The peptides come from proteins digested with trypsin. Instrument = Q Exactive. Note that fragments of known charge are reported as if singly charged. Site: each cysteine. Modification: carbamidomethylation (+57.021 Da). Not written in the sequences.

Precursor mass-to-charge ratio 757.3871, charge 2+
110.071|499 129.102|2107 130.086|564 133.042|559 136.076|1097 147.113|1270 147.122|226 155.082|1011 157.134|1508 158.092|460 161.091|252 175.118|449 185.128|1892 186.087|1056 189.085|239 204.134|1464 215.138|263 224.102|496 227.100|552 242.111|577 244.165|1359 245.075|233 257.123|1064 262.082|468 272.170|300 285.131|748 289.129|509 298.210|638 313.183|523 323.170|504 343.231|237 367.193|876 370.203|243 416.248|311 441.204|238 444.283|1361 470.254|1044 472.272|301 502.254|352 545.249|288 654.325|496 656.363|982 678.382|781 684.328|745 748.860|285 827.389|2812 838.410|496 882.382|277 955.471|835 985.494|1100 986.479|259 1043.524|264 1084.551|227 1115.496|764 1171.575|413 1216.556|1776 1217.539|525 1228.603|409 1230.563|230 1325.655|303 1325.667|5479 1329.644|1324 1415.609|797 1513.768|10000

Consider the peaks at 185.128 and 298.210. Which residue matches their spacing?
Gap 113.082: leucine or isoleucine (L/I), residue mass 113.084.

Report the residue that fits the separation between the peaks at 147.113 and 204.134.
The spacing of 57.021 matches glycine (G), whose residue mass is 57.021.

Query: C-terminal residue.
K = lysine.

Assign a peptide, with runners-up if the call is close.
ALLTCKPEYAYGK (99%)

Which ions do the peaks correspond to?
147.113 y1; 204.134 y2; 367.193 y3; 827.389 y7; 955.471 y8; 1115.496 y9; 1216.556 y10; 1329.644 y11; 185.128 b2; 298.210 b3; 684.328 b12 2+; 129.102 y1-H2O; 130.086 y1-NH3; 157.134 a2; 748.860 parent-NH3 2+; 1513.768 parent; 133.042 imm. C(cam); 136.076 imm. Y

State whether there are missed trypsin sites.
None.

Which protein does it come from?
peptidylprolyl isomerase (NEMVEDRAFT_v1g183679, A7RZA5), residues 107 to 119.

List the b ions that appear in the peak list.
b2, b3 and b12.